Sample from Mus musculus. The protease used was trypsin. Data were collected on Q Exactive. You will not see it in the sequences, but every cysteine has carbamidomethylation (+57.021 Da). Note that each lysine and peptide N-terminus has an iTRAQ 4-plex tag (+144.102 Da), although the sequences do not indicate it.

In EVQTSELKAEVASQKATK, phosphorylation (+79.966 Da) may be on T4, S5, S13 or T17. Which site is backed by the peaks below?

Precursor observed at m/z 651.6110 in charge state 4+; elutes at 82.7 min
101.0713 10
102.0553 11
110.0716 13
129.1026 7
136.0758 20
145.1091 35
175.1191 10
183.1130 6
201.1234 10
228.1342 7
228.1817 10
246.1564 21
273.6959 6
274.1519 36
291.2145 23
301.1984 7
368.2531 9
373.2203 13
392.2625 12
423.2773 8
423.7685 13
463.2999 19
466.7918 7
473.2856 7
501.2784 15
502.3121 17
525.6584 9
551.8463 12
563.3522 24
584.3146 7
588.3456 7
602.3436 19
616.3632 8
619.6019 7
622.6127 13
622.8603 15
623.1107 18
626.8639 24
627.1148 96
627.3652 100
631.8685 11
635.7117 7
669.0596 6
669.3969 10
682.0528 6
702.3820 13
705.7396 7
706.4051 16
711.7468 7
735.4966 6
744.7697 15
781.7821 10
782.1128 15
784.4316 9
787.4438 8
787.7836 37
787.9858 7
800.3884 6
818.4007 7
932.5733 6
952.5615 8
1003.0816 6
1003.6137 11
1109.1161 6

Looking at y4++ at 368.2531, y2 at 392.2625 and y3 at 463.2999, the match is with S13, not with T17. For b8++ at 602.3436, b10++ at 702.3820 and b12++ at 787.4438, S13 gives a match and placement on S5 gives none. Judged by b8++ at 602.3436, b10++ at 702.3820 and b12++ at 787.4438, the fit is to S13 and not to T4. The site is S13: EVQTSELKAEVAS[Phospho]QKATK.

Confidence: secure
Assigned peaks:
mz,ion
101.0713,Q immonium
102.0553,E immonium
145.1091,intact tag
228.1342,internal VQ
246.1564,a1
274.1519,b1
291.2145,y1
368.2531,y4++
373.2203,b2
392.2625,y2
423.2773,y5-H2O++
423.7685,y5-NH3++
463.2999,y3
466.7918,y6-H3PO4++
473.2856,a3
501.2784,b3
502.3121,y7-H3PO4++
551.8463,y8-H3PO4++
584.3146,b4-H2O
602.3436,b8++
616.3632,y9-H3PO4++
627.1148,parent-H3PO4++++
627.3652,parent-H3PO4++++ isotope
702.3820,b10++
735.4966,y4
787.4438,b12++
787.9858,y11-H3PO4++
800.3884,b6-H2O
818.4007,b6
932.5733,y6-H3PO4
952.5615,y14-H3PO4++
1003.0816,y15-H3PO4++
1003.6137,y7-H3PO4